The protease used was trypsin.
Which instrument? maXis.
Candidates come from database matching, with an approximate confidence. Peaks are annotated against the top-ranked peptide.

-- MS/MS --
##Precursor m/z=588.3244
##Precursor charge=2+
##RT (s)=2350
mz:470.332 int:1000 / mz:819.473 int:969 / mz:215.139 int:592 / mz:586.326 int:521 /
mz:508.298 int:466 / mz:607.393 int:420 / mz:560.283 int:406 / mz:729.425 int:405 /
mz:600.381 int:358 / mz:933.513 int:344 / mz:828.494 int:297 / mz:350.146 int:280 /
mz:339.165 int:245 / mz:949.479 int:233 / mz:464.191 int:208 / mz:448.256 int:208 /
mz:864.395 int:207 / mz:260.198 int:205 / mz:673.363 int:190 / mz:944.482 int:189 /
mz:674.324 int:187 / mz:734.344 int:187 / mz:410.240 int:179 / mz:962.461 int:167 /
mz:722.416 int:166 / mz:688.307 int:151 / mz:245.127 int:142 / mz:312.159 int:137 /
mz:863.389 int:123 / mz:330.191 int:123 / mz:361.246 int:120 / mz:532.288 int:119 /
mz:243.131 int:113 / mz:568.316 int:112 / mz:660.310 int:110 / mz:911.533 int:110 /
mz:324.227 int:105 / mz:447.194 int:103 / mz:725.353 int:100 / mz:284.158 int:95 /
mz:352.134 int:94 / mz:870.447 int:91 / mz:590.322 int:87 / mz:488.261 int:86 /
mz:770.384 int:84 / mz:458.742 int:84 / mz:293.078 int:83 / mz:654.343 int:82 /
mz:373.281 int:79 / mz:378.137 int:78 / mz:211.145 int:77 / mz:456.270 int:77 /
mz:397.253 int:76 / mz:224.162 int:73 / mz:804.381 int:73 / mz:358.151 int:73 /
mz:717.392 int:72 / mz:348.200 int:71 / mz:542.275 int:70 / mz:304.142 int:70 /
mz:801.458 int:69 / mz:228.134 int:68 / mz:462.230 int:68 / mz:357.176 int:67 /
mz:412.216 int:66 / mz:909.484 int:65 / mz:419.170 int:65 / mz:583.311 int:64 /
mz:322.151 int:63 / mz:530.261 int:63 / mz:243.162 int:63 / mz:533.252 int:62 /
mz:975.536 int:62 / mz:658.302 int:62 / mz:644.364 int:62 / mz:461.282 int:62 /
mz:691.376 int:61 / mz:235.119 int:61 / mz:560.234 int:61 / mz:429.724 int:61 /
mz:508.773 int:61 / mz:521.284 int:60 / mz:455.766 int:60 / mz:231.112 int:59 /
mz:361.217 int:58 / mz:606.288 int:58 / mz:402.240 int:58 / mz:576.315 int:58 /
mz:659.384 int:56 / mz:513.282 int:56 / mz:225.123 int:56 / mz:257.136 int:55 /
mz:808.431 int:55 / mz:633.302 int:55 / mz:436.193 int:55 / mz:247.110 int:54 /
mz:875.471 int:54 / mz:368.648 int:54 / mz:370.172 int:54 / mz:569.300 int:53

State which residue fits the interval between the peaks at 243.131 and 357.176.
The spacing of 114.045 matches asparagine (N), whose residue mass is 114.043.

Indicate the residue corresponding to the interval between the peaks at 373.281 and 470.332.
It works out to 97.051, which fits proline (P) (residue mass 97.053).

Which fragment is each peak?
260.198 is y2 +IK, 373.281 is y3 +I, 470.332 is y4 +P, 607.393 is y5 +H, 722.416 is y6 +D, 819.473 is y7 +P, 410.240 is y7^2+, 933.513 is y8 +N, 243.131 is b2 +EI, 357.176 is b3 +N, 801.458 is y7-H2O, 458.742 is y8-NH3^2+, 225.123 is b2-H2O, 339.165 is b3-H2O, 688.307 is b6-H2O, 215.139 is a2, 324.227 is int. PII, 348.200 is int. HPI, 350.146 is int. PDH, 464.191 is int. NPDH, 560.283 is int. PDHPI, 673.363 is int. PDHPII

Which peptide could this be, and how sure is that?
EINPDHPIIK
Certainty: 99%